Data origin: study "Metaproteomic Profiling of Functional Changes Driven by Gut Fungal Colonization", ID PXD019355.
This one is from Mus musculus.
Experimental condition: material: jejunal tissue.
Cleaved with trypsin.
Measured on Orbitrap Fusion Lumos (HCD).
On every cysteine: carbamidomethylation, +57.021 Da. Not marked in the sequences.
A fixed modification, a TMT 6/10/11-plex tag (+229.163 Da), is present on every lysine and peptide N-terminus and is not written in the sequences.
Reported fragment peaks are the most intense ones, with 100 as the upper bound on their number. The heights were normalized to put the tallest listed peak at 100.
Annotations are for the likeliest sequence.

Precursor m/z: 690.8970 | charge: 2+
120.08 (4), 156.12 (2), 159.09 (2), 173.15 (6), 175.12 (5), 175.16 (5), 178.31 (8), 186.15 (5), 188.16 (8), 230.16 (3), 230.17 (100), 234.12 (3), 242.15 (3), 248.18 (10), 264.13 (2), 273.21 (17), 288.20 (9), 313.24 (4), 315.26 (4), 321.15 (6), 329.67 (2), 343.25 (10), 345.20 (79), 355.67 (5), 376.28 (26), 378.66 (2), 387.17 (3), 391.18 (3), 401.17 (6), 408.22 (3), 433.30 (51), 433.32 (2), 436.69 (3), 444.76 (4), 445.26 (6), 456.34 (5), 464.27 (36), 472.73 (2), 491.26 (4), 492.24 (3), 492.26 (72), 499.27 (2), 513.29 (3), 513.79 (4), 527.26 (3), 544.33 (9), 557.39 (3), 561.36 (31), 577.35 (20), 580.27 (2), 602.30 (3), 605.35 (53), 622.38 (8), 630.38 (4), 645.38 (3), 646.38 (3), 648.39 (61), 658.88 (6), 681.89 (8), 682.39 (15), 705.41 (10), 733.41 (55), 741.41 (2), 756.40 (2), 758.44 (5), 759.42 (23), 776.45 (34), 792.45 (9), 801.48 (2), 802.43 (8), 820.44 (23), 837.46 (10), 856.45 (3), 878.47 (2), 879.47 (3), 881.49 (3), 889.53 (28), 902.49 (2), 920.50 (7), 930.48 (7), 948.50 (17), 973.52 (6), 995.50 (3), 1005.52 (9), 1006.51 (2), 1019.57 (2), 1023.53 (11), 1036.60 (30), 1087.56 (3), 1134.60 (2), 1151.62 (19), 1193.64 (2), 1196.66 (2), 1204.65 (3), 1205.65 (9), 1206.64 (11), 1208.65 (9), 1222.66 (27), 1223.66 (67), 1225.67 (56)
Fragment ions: y1 +K = 376.28, y2 +G = 433.30, y3 +Q = 561.36, y4 +S = 648.39, y5 +Q = 776.45, y6 +L = 889.53, y6²⁺ = 445.26, y7 +F = 1036.60, b1 +D = 345.20, b2 +F = 492.26, b3 +L = 605.35, b4 +Q = 733.41, b5 +S = 820.44, b6 +Q = 948.50, b7 +G = 1005.52, y3-NH3 = 544.33, y4-H2O = 630.38, y5-H2O = 758.44, y5-NH3 = 759.42, y7-NH3 = 1019.57, b5-H2O = 802.43, b6-H2O = 930.48, a2 = 464.27, a3 = 577.35, a4 = 705.41, a5 = 792.45, a6 = 920.50, precursor-H2O²⁺ = 681.89, precursor-NH3²⁺ = 682.39, internal LQ = 242.15, imm(F) = 120.08, intact tag = 230.17
Possible identities:
1. DFLQSQGK: 99%
Chemical formula: C56[13C]8H103N13[15N]2O18
Share of listed intensity explained: 65%
Bonds covered: 7 of 7
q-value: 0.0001
Source protein: Aminopeptidase B (Rnpep, Q8VCT3)
Position in protein: 593-600
Measured neutral mass: 1379.779 Da
Order not fixed by the main ion series: none